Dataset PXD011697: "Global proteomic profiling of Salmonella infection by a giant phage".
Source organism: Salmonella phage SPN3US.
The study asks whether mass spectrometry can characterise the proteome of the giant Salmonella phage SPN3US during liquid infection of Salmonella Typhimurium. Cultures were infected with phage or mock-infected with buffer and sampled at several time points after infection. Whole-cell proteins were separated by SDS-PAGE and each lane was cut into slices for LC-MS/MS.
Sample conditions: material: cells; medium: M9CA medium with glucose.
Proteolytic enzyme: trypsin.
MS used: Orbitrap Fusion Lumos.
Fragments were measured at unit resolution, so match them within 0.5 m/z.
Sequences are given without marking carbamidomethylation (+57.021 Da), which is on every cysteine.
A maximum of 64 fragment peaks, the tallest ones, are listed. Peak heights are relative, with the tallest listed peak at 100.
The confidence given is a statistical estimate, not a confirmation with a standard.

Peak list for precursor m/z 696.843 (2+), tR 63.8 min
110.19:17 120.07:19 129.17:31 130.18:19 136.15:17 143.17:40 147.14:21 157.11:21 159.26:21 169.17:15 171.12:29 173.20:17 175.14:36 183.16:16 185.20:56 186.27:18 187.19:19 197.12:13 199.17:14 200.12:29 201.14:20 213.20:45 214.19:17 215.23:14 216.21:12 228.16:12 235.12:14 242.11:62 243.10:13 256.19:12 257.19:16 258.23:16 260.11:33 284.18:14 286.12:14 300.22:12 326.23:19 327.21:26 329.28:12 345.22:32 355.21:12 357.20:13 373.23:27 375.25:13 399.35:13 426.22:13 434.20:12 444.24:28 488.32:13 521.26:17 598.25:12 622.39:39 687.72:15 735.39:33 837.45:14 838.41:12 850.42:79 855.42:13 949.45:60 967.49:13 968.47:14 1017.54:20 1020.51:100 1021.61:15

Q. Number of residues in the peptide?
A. The peptide is 14 residues long.

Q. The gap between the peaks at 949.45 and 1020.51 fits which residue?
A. The gap comes to 71.06. The residue that fits is alanine (A), residue mass 71.04.

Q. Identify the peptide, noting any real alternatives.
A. DSGIAVDLTSAGMR
Match confidence: 99%

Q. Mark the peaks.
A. y1-H2O = 157.11, y1 or a2 = 175.14, b3-H2O = 242.11, b3 = 260.11, y3-H2O or a4 = 345.22, b4-H2O = 355.21, b4 = 373.23, b5-H2O = 426.22, y4 = 434.20, b5 = 444.24, y5 = 521.26, y6 = 622.39, p-H2O++ = 687.72, y7 = 735.39, y8 = 850.42, y9 = 949.45, y10 = 1020.51, y10 isotope = 1021.61

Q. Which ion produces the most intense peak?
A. That's y10 at m/z 1020.51, in other words the last 10 residues (AVDLTSAGMR), charge 1+.

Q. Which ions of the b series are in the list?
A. b3, b4 and b5.

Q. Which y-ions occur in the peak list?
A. y4, y5, y6, y7, y8, y9 and y10.